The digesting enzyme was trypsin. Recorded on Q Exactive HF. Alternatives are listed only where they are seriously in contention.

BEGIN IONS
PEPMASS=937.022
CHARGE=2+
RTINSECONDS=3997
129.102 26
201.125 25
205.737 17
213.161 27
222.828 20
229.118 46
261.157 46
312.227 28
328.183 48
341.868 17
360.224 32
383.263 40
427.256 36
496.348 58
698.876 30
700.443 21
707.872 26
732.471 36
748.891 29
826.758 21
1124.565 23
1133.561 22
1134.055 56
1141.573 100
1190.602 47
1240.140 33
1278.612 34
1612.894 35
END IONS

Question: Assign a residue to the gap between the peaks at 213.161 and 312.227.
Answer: For a gap of 99.066, the match is valine (V), with residue mass 99.068.

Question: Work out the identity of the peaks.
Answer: y2 +NK (261.16), y3 +V (360.22), y10 (1141.57), y11 +H (1278.61), b2 +VL (213.16), b3 +V (312.23), b5 +LA (496.35), b7 +VH (732.47), b13 2+ (707.87), b15 +VV (1612.89), y1-H2O (129.10), b13-H2O 2+ (698.88), internal VLAV (383.26)

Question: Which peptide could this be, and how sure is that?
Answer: VLVLAVHPHMETSVVNK
Est. probability: 0.98
Not ruled out: none

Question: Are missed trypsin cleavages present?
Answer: The peptide contains none.

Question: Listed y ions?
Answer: y2, y3, y10 and y11.

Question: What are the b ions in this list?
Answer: b2, b3, b5, b7, b13 and b15.

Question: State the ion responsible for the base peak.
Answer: The signal at m/z 1141.573 is annotated y10: the last 10 residues (PHMETSVVNK), charge 1+.